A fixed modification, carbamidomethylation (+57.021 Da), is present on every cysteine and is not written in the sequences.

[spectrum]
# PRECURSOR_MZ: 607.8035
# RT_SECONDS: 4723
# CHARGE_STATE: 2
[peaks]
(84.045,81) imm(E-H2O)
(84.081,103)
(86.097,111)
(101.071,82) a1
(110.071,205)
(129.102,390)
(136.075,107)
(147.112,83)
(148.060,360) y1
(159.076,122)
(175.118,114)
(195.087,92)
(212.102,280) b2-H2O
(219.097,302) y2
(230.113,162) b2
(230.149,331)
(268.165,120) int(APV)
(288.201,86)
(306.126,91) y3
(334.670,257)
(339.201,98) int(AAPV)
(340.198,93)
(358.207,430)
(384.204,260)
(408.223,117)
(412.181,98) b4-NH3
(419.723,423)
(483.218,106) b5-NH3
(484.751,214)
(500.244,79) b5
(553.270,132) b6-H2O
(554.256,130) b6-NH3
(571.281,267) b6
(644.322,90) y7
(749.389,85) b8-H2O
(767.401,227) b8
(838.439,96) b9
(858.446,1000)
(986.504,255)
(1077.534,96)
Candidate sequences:
1. QTQAAAPVAASAE (prob. 99%)
Molecular formula: C50H83N15O20; Calculated mass: 1213.5939 Da; Intensity explained: 37%; Bonds covered: 8 of 12; Observed mass: 1213.592 Da; Termini: one end was not made by the enzyme

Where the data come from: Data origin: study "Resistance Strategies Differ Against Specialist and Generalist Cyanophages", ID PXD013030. Sample details: organism: Synechococcus; treatment: cyanophage infection. Proteolytic enzyme: trypsin. Acquisition: HCD on Q Exactive.